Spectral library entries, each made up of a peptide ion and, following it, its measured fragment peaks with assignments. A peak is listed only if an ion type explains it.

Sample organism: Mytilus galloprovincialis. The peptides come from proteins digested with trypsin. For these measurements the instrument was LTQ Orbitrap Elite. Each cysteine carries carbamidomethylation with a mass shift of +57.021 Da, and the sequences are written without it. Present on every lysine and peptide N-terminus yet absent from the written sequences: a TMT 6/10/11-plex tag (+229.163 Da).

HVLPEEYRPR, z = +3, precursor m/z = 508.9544
<peaks>
(110.071,28) imm(H);
(136.075,13) imm(Y);
(175.118,19) y1;
(199.107,9) int. PE-CO;
(227.102,15) int. PE;
(230.170,65) whole tag;
(255.144,13) y2-NH3;
(272.171,19) y2;
(339.233,21) a1;
(356.144,12) int. PEE;
(367.228,100) b1;
(411.248,6) y3-NH3;
(425.212,18) y6 2+;
(438.300,13) a2;
(466.296,53) b2;
(519.208,6) int. PEEY;
(574.309,13) y4-NH3;
(579.380,18) b3;
(591.334,11) y4;
(675.309,8) int. PEEYR;
(703.351,15) y5-NH3;
(720.380,6) y5;
(832.392,18) y6-NH3;
(849.419,7) y6;
(929.446,47) y7-NH3;
(946.472,53) y7;
(1042.527,15) y8-NH3;
(1059.554,19) y8;
(1141.597,11) y9-NH3;
(1158.622,15) y9
</peaks>
Estimated probability: 99%

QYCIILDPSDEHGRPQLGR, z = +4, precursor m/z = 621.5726
<peaks>
(102.055,4) imm(E);
(110.071,21) imm(H);
(133.043,21) imm(C(cam));
(136.076,23) imm(Y);
(157.097,7) int. PS-CO;
(175.119,15) y1;
(185.092,10) int. PS;
(226.119,6) int. PQ;
(230.170,34) whole tag;
(232.141,5) y2;
(300.119,9) int. DPS;
(330.235,5) a1;
(358.229,44) b1;
(493.298,6) a2;
(521.292,52) b2;
(553.310,6) y5-NH3;
(570.336,35) y5;
(653.327,27) a3;
(681.323,100) b3;
(766.427,36) y7-NH3;
(783.453,5) y7;
(794.407,54) b4;
(903.488,14) y8-NH3;
(907.491,15) b5;
(1331.651,8) y12-NH3;
(1348.669,30) y12
</peaks>
Estimated probability: 99%

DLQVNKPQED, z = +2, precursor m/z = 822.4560
<peaks>
(230.170,100) whole tag;
(345.197,48) b1;
(373.135,6) y3-H2O;
(430.286,13) a2;
(458.281,38) b2;
(471.169,7) y4-NH3;
(488.200,13) y4;
(558.345,11) a3;
(571.377,10) int. VNK;
(586.341,69) b3;
(657.412,11) a4;
(685.410,33) b4;
(799.451,45) b5;
(845.458,17) y5;
(959.494,11) y6
</peaks>
Estimated probability: 99%

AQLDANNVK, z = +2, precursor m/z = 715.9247
<peaks>
(230.171,100) whole tag;
(273.213,20) a1;
(301.208,46) b1;
(376.275,29) y1;
(401.271,12) a2;
(429.265,41) b2;
(475.345,10) y2;
(514.356,9) a3;
(542.351,12) b3;
(589.388,9) y3;
(657.376,56) b4;
(686.404,7) y4-NH3;
(728.414,20) b5;
(774.469,21) y5;
(814.462,6) a6;
(842.457,16) b6;
(889.495,6) y6;
(956.500,9) b7;
(1002.580,7) y7
</peaks>
Estimated probability: 99%